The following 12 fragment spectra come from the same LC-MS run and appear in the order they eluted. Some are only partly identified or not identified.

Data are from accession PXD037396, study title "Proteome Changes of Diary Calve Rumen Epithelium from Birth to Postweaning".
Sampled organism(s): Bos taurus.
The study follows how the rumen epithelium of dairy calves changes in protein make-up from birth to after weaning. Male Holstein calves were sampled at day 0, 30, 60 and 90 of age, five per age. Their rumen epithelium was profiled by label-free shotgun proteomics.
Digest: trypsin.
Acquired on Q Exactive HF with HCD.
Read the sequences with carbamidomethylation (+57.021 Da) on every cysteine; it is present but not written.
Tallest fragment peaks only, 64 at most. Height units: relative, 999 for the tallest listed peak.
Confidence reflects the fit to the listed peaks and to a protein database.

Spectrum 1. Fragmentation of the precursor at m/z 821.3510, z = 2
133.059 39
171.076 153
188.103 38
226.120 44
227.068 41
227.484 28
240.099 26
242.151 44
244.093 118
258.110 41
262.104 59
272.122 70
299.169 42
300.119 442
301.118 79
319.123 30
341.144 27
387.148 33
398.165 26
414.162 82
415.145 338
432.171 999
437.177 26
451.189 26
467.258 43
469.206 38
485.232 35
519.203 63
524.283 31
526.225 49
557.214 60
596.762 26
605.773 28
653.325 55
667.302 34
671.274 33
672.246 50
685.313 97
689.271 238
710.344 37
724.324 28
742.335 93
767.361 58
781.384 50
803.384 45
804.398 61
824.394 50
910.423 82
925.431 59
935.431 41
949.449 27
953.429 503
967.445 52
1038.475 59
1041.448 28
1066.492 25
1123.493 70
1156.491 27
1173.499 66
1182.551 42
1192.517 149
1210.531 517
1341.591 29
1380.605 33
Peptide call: no peptide assigned

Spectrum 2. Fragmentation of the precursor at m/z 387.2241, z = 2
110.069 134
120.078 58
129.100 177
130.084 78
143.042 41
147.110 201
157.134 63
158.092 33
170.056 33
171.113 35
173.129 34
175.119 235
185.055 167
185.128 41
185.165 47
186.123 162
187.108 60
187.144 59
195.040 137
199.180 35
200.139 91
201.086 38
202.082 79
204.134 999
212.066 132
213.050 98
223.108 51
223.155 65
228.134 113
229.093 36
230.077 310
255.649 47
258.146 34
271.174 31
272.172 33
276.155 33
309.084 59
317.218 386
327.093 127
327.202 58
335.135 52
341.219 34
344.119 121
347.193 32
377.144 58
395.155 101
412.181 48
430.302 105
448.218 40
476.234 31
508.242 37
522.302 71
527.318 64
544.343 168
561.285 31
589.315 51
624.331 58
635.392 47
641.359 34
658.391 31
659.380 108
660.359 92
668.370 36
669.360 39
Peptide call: LALEAEK, probability 75%; else ALIEAEK, probability 15%
Fragment ions, assuming the first:
y1 147.110
y2 276.155
y3 347.193
y4 476.234
y5 589.315
y6 660.359
b2 185.128
y2-H2O 258.146
a2 157.134
Likely interfering peptide: DNNLLGK, charge 2, m/z 387.21; its peaks: y2 204.134, b2 230.077, y3 317.218, b3 344.119, y4 430.302, y5 544.343, y6 658.391

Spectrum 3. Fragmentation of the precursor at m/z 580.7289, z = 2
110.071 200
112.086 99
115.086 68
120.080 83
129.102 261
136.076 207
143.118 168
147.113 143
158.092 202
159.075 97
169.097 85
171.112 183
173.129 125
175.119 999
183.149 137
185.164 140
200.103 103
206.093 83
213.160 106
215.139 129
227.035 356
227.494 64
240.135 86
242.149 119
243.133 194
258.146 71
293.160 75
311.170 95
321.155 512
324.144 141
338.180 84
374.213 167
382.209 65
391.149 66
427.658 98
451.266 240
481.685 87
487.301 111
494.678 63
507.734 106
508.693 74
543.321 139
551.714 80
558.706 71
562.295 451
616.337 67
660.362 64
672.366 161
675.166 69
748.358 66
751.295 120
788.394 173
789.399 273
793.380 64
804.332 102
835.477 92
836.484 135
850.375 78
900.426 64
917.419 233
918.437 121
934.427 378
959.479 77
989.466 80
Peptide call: none found

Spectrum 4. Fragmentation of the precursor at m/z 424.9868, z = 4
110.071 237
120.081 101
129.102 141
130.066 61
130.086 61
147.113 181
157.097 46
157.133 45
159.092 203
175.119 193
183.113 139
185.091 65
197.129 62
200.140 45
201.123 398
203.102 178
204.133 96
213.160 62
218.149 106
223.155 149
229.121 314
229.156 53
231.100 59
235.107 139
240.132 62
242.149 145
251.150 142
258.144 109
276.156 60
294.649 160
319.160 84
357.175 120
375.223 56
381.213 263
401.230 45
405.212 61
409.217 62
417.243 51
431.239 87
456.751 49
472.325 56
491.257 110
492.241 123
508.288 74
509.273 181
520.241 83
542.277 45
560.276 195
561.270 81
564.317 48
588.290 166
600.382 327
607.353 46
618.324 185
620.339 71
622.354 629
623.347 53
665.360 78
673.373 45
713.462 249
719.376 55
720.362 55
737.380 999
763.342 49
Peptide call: no peptide assigned

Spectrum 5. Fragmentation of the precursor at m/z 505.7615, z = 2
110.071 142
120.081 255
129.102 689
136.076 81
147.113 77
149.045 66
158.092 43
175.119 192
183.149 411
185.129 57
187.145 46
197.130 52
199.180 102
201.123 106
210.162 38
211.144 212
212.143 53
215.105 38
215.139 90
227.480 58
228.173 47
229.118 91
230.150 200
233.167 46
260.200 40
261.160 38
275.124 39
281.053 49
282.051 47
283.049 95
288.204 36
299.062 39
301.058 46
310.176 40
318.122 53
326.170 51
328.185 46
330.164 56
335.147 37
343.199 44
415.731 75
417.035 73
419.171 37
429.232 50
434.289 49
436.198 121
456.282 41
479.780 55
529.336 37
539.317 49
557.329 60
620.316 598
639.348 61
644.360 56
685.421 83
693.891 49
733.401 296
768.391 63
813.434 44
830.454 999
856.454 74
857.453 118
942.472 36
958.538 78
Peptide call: ELESYITR, probability 50%
Fragment ions:
y1 175.119
y5 639.348
y6 768.391
y1-NH3 158.092
a2 215.139
Y immonium 136.076
Likely interfering peptide: KVDLTKPLIATCR, charge 3, m/z 505.63; its peaks: b3 343.199, y3 436.198, b4 456.282, b5 557.329, y5 620.316, b6 685.421, y6 733.401, y7 830.454

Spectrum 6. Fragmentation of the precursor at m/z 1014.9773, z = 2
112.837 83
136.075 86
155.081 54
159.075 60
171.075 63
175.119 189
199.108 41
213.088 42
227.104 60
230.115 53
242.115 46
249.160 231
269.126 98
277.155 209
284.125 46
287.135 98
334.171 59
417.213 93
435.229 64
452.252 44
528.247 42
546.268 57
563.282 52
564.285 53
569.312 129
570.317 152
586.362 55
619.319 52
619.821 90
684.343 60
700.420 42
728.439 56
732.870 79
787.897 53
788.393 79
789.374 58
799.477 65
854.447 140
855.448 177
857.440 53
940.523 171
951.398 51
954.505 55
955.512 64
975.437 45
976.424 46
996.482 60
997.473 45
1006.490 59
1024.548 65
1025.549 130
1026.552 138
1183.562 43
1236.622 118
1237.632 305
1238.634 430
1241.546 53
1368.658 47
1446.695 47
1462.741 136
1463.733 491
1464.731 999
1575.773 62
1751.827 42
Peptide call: not identified

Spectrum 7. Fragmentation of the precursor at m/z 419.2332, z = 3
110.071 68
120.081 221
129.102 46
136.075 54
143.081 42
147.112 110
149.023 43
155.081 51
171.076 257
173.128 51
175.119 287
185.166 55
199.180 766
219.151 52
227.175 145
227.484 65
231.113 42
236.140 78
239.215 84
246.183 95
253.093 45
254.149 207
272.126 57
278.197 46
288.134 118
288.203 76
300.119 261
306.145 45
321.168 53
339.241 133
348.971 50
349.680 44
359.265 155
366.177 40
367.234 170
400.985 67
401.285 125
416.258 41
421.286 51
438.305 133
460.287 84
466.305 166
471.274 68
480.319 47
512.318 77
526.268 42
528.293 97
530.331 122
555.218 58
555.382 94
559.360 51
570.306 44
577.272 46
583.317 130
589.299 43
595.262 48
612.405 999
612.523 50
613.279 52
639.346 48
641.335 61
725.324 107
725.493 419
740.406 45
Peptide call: TLHTCLELLR, probability 85%
Fragment ions:
y1 175.119
y2 288.203
y3 401.285
y4 530.331
b5 613.279
y4-H2O 512.318
b5-H2O 595.262
H immonium 110.071
Likely interfering peptide: LLGPVLVK, charge 2, m/z 419.79; its peaks: y1 147.112, b2 227.175, y2 246.183, y3 359.265, b5 480.319, y5 555.382, y6 612.405, y7 725.493

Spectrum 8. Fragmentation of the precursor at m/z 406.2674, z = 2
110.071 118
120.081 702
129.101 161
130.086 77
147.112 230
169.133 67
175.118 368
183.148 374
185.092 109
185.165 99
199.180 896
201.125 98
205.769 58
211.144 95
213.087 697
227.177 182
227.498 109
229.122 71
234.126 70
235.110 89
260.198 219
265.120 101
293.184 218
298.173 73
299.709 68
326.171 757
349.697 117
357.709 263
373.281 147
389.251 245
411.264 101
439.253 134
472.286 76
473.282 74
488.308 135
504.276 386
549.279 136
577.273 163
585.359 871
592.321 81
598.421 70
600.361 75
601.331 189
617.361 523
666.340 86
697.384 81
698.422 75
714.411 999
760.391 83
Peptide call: ILPDILK, probability 80%
Fragment ions:
y1 147.112
y2 260.198
y3 373.281
y4 488.308
y5 585.359
y5^2 293.184
b2 227.177
b4 439.253
y1-H2O 129.101
y1-NH3 130.086
a2 199.180
int LPD 326.171

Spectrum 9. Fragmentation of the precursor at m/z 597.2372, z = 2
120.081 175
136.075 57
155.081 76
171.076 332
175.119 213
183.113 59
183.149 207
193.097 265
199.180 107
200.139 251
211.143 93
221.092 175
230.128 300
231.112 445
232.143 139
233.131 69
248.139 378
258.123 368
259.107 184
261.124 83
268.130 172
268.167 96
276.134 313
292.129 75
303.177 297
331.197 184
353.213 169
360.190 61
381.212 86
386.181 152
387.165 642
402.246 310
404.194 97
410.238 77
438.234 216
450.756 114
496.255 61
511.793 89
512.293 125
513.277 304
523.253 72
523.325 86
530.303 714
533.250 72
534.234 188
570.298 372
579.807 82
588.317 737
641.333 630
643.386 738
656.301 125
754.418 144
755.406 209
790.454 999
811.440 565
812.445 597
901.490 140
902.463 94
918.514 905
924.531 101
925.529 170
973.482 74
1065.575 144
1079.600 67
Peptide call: none found
Several fragments fit a peptide of similar m/z: QFQFIQVAGR, charge 2, m/z 597.32; its peaks: y1 175.119, y2 232.143, b2 276.134, y3 303.177, y4 402.246, b3 404.194, y5 530.303, y6 643.386, y7 790.454, y8 918.514

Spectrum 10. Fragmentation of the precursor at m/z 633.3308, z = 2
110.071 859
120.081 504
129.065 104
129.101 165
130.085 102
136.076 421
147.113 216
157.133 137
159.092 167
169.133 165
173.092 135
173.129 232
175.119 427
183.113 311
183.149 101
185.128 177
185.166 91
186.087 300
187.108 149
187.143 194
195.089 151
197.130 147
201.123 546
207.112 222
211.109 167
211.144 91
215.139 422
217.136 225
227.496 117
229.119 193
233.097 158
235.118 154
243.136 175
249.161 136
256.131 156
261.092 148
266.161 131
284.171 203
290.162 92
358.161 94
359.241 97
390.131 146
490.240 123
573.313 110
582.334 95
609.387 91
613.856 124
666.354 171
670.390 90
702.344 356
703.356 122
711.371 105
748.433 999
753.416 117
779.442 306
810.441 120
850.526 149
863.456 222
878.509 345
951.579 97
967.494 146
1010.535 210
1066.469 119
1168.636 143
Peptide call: not identified

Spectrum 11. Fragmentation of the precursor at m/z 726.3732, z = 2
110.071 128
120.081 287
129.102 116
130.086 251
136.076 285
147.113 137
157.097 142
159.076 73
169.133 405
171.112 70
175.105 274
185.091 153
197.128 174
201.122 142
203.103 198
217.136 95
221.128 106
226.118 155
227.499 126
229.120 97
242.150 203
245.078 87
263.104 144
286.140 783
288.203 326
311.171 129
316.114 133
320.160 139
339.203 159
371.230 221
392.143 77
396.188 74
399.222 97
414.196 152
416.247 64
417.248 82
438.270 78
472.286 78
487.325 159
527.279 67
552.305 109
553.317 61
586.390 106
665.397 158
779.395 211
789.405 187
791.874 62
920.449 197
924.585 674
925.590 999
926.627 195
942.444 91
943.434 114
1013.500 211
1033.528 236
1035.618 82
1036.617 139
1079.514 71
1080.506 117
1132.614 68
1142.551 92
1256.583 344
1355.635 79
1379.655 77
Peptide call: GVYVLMSGLDLER, probability 70%
Fragment ions:
y3 417.248
y7 789.405
y8 920.449
y9 1033.528
y10 1132.614
b2 157.097
b3 320.160
a2 129.102
Y immonium 136.076
Likely interfering peptide: IGDLQPQIVNLLK, charge 2, m/z 725.93; its peaks: y1 147.113, b2 171.112, b3 286.140, b4 399.222, y4 487.325, b5 527.279, y5 586.390, y8 924.585

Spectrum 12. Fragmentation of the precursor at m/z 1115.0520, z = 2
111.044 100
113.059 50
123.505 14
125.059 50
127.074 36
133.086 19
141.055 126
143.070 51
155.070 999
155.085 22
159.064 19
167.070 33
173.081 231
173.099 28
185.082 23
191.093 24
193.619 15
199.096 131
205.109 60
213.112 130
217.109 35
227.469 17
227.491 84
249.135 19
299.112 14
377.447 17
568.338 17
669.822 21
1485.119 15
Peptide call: unassigned